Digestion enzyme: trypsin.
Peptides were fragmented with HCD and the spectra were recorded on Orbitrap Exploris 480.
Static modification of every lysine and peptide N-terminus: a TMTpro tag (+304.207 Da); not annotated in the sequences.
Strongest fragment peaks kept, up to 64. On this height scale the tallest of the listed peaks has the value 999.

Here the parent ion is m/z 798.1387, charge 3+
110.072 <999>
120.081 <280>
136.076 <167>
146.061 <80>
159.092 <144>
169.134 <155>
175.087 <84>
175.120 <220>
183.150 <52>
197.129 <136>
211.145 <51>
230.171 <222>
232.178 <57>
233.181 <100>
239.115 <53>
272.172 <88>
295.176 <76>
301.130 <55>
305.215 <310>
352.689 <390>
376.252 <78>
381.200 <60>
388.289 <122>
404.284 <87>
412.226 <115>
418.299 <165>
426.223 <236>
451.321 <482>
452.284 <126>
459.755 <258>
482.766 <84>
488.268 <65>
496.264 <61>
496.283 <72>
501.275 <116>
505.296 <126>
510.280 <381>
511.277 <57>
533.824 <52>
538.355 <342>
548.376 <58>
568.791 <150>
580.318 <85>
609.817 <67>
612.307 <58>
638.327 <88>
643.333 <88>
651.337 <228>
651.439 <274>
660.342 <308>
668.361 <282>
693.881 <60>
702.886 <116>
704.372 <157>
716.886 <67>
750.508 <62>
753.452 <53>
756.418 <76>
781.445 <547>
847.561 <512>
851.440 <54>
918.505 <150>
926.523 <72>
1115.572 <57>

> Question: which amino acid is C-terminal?
The residue is lysine (K).

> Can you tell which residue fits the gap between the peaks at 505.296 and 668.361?
The gap equals 163.065 and corresponds to tyrosine (Y), which has a residue mass of 163.063.

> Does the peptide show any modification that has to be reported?
No modification to report.

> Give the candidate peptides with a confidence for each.
AEYLHTWGGLLPVISK 0.99

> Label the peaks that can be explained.
imm(H) (110.072), imm(Y) (136.076), imm(W) (159.092), int PV-CO (169.134), int LP-CO (183.150), int PV (197.129), int LP (211.145), int HT (239.115), int WGG (301.130), cleaved tag (305.215), b1 (376.252), y1 (451.321), b5²⁺ (459.755), b6-H2O²⁺ (501.275), b2 (505.296), b6²⁺ (510.280), y2 (538.355), b9-H2O²⁺ (651.337), y3 (651.439), b9²⁺ (660.342), b3 (668.361), b10²⁺ (716.886), y4 (750.508), a4 (753.452), b4 (781.445), y5 (847.561), b5 (918.505)

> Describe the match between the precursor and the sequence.
The theoretical value, m/z 798.1343, yields a relative error of +5.5 ppm.

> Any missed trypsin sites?
There are none.